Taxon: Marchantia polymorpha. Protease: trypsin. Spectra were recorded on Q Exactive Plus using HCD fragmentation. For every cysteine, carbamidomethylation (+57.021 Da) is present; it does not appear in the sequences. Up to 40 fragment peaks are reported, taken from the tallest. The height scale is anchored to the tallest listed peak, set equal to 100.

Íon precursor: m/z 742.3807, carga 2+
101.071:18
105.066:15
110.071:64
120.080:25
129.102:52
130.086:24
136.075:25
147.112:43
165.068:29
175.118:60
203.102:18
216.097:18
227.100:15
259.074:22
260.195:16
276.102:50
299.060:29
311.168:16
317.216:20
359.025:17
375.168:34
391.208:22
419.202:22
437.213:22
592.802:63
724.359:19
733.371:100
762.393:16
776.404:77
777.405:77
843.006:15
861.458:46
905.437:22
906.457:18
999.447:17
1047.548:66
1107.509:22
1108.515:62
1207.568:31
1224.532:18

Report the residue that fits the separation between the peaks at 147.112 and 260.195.
Gap 113.083: leucine or isoleucine (L/I), residue mass 113.084.

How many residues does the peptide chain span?
The peptide is 13 residues long.

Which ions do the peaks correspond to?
{"147.112": "y1 +K", "260.195": "y2 +L", "317.216": "y3 +G", "762.393": "y7", "861.458": "y8 +V", "1047.548": "y9 +W", "592.802": "y10++ +H", "437.213": "b4", "129.102": "y1-H2O", "130.086": "y1-NH3", "419.202": "b4-H2O", "733.371": "parent-H2O++", "110.071": "imm H"}

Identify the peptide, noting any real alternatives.
EGLHWVNTTEGLK, probability 99%

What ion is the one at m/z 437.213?
Assignment for m/z 437.213: b4, i.e. the first 4 residues (EGLH), charge 1+.